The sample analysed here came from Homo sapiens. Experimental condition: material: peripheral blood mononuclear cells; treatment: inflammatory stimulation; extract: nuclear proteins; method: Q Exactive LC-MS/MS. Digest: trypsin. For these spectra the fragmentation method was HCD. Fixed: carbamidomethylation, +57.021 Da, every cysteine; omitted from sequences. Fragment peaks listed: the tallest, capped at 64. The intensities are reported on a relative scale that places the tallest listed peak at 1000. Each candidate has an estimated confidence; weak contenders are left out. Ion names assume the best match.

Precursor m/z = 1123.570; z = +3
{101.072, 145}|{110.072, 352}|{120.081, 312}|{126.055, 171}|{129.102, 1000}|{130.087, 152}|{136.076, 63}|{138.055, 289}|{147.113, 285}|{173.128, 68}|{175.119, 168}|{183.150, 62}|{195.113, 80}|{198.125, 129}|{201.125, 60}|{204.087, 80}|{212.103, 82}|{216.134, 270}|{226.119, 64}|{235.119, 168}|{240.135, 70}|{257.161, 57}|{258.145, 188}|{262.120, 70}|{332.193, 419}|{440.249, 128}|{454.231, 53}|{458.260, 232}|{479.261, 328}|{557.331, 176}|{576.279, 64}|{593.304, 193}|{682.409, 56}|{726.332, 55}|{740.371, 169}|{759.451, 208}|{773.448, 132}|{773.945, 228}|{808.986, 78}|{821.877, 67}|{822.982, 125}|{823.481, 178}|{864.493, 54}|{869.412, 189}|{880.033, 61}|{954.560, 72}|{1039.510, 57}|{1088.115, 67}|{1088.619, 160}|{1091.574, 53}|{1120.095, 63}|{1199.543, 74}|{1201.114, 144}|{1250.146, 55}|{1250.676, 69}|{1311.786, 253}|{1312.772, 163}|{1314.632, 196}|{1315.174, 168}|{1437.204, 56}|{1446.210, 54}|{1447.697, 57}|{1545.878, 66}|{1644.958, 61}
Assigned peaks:
147.113: y1
332.193: y3
479.261: y4
240.135: y4^2
593.304: y5
740.371: y6
869.412: y7
1039.510: y9
1199.543: y10
726.332: y12^2
1314.632: y22^2
201.125: b2
458.260: b4
557.331: b5
954.560: b9
1311.786: b12
1545.878: b14
773.448: b14^2
1644.958: b15
822.982: b15^2
1201.114: b21^2
1315.174: b23^2
129.102: y1-18
130.087: y1-17
257.161: y2-18
258.145: y2-17
576.279: y5-17
1447.697: y25-17^2
440.249: b4-18
1437.204: b25-17^2
173.128: a2
198.125: internal SK-18
216.134: internal SK
235.119: internal PH
262.120: internal FN
101.072: Q immonium
110.072: H immonium
120.081: F immonium
773.945: b14^2 M+1
823.481: b15^2 M+1
Match: ISKEVLAGRPLFPHVLCHN[Deamidated]CAVEFNFGQK
How sure: 99%
Mods: deamidation on N19
Share of listed intensity explained: 76%
Cleavages seen: 18 of 28
Precursor neutral mass: 3367.688 Da
Order not fixed by the main ion series: I1-S2, K3-E4, L6-A7, G8-R9, P10-F12, P13-H14, L16-C17, H18-N19, G27-Q28